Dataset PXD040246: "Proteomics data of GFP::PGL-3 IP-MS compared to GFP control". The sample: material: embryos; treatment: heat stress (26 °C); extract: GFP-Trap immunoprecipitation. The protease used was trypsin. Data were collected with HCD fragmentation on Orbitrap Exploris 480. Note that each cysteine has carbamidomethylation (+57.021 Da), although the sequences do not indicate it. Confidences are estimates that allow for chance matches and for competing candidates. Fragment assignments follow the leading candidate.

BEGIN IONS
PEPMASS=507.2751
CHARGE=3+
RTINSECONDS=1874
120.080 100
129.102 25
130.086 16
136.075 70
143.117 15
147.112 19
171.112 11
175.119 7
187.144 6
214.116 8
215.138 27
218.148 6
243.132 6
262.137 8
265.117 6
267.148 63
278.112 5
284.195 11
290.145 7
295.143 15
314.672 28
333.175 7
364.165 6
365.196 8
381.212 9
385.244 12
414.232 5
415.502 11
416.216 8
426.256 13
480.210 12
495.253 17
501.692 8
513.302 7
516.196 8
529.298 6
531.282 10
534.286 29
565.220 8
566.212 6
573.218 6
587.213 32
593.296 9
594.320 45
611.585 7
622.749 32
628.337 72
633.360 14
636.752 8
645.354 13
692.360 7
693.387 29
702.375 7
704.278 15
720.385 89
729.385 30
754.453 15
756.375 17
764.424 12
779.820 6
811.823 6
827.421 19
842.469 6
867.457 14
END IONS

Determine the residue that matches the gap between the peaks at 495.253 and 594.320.
Measured gap 99.067 versus residue mass 99.068: a match to valine (V).

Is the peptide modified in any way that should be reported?
Yes. On the peptide: deamidation on N3.

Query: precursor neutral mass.
1518.803 Da; that is (m/z − 1.00728) times 3.

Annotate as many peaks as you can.
147.112 is y1 +K, 218.148 is y2 +A, 381.212 is y3 +Y, 495.253 is y4 +N, 594.320 is y5 +V, 693.387 is y6 +V, 764.424 is y7 +A, 414.232 is b4, 513.302 is b5 +V, 756.375 is b7 +DQ, 827.421 is b8 +A, 129.102 is y1-H2O, 130.086 is y1-NH3, 136.075 is Imm-Y

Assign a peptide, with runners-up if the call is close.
{"KLN[+0.9840]GVDQAVVNYAK": "95%"}

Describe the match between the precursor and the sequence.
-0.5 ppm, based on a calculated m/z of 507.2753.

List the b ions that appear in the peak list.
b4, b5, b7 and b8.

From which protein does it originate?
A-to-I RNA editing regulator adr-1 (adr-1, Q9U3D6), residues 907 to 920 (other genes whose proteins hold it: 1).